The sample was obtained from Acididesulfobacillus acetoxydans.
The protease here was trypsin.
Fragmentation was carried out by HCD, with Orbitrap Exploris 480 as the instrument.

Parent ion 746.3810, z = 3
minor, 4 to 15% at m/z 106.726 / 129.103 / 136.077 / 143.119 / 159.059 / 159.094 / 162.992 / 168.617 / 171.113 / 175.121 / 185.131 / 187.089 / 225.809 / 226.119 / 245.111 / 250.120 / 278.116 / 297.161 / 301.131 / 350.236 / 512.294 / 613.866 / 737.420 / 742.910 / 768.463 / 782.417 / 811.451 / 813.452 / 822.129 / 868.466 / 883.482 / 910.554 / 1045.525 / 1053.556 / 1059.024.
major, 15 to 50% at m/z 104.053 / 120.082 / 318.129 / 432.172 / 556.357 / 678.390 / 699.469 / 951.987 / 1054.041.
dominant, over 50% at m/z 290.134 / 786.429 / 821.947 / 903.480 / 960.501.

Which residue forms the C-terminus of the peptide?
That is arginine (R).

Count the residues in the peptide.
Number of residues: 19.

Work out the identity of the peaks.
y1 175.121 | y6 699.469 | y6^2 350.236 | y10^2 556.357 | y11^2 613.866 | y12^2 678.390 | y13^2 742.910 | y14^2 786.429 | y15^2 821.947 | y16^2 903.480 | y17^2 960.501 | b2 318.129 | b3 432.172 | y8-NH3 910.554 | y17-NH3^2 951.987 | a2 290.134 | int(AI) 185.131 | int(NY-CO) 250.120 | int(NY) 278.116 | int(WN) 301.131 | immonium M 104.053 | immonium Y 136.077 | immonium W 159.094

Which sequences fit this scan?
MWNYASEEDAILDALRLAR (almost certain, 99%)

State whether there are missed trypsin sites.
Missed cleavages: 1; C-terminal to R16.

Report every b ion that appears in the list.
b2 and b3.